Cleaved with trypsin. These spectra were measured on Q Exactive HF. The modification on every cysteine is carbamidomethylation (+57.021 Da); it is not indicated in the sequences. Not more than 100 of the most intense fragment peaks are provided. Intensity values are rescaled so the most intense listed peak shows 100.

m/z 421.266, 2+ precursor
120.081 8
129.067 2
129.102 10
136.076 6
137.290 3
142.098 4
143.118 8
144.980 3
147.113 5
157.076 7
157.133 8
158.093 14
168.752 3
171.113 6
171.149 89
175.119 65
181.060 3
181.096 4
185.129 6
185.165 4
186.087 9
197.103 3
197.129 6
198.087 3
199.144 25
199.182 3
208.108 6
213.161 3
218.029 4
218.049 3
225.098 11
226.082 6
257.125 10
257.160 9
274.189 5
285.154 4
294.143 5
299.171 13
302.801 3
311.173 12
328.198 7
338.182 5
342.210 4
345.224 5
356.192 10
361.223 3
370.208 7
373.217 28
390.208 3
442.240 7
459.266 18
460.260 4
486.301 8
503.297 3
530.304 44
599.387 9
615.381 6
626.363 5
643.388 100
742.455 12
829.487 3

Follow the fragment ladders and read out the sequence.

Precursor at m/z 421.266 and 2+, hence neutral mass 840.517 Da.

y ions, from the C-terminus, starting at water plus a proton (19.018):
y1 175.119: +156.101 = R
y2 274.189: +99.070 = V
y3 345.224: +71.035 = A
y4 459.266: +114.042 = N
y5 530.304: +71.038 = A
y6 643.388: +113.084 = L/I
y7 742.455: +99.067 = V
From: last y ion; to: whole peptide (MH+); difference: 99.07 = V

So the match is VVLANAVR, and its mass works out to 840.518 Da. The ladders do not distinguish L from I.

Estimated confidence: confident, 99%
Fragment ions: 643.388 -> y6+, 171.149 -> a2+, 175.119 -> y1+, 530.304 -> y5+, 199.144 -> b2+, 459.266 -> y4+, 158.093 -> y1-NH3+, 299.171 -> internal-LAN, 742.455 -> y7+, 257.125 -> internal-ANA, 356.192 -> internal-ANAV, 257.160 -> y2-NH3+, 186.087 -> internal-AN, 157.133 -> internal-LA-CO, 143.118 -> internal-AV-CO, 442.240 -> y4-NH3+, 370.208 -> internal-LANA, 328.198 -> y3-NH3+, 171.113 -> internal-AV, 185.129 -> internal-LA, 345.224 -> y3+, 274.189 -> y2+, 626.363 -> y6-NH3+, 185.165 -> internal-VL-CO, 285.154 -> internal-NAV, 213.161 -> internal-VL